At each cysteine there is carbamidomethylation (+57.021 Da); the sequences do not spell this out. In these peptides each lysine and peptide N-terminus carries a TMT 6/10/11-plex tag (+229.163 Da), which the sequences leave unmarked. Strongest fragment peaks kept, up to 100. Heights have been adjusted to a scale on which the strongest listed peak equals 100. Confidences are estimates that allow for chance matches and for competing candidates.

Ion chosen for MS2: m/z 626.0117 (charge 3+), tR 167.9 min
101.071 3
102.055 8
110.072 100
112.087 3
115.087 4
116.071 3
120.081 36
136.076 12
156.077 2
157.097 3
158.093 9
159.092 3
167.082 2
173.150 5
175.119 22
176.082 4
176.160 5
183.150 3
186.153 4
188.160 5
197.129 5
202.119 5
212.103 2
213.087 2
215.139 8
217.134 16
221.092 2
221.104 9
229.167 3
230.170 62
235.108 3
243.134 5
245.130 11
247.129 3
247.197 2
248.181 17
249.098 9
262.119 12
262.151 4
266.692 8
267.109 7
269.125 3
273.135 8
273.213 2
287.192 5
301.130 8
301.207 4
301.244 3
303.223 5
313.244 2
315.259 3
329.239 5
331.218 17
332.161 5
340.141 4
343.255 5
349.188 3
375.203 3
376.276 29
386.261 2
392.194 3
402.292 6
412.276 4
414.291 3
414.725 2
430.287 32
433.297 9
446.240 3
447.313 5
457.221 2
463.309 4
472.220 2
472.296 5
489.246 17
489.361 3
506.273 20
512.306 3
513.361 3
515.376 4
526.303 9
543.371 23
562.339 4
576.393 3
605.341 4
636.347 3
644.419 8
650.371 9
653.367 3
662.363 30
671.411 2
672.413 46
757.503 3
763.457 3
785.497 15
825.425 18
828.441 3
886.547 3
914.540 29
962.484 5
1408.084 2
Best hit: TVIELEHYGVPFSR - 0.99
Mods: only the fixed ones; Precursor error: +2.1 ppm; Explained intensity: 70%; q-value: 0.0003; Source protein: succinate dehydrogenase (EMIHUDRAFT_450514, R1EUN2); Residues: 119-132; Species: Emiliania huxleyi; Order not shown by the fragments: P11-F12
Interpreted peaks: imm. E = 102.055 | imm. H = 110.072 | imm. R-NH3 = 112.087 | imm. F = 120.081 | imm. Y = 136.076 | internal-GV = 157.097 | y1-NH3+ = 158.093 | y1+ = 175.119 | internal-VP = 197.129 | internal-IE-CO = 215.139 | internal-YG = 221.092 | intact tag = 230.170 | internal-FS = 235.108 | internal-IE = 243.134 | y4-NH3++ = 245.130 | internal-EH-H2O = 249.098 | y2+ = 262.151 | internal-EH = 267.109 | internal-HY-CO = 273.135 | internal-HY = 301.130 | a1+ = 303.223 | b1+ = 331.218 | internal-PFS = 332.161 | y3-NH3+ = 392.194 | a2+ = 402.292 | b2-H2O+ = 412.276 | b2+ = 430.287 | internal-HYGV = 457.221 | y4-NH3+ = 489.246 | y4+ = 506.273 | a3+ = 515.376 | b7++ = 526.303 | b3+ = 543.371 | y5+ = 605.341 | b9++ = 636.347 | a4+ = 644.419 | y6+ = 662.363 | b4+ = 672.413 | a5+ = 757.503 | b5+ = 785.497 | y7+ = 825.425 | a6+ = 886.547 | b6+ = 914.540 | y8+ = 962.484

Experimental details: The biological material was derived from Emiliania huxleyi. The digest was prepared with trypsin. MS instrument: Q Exactive HF | fragmentation: HCD.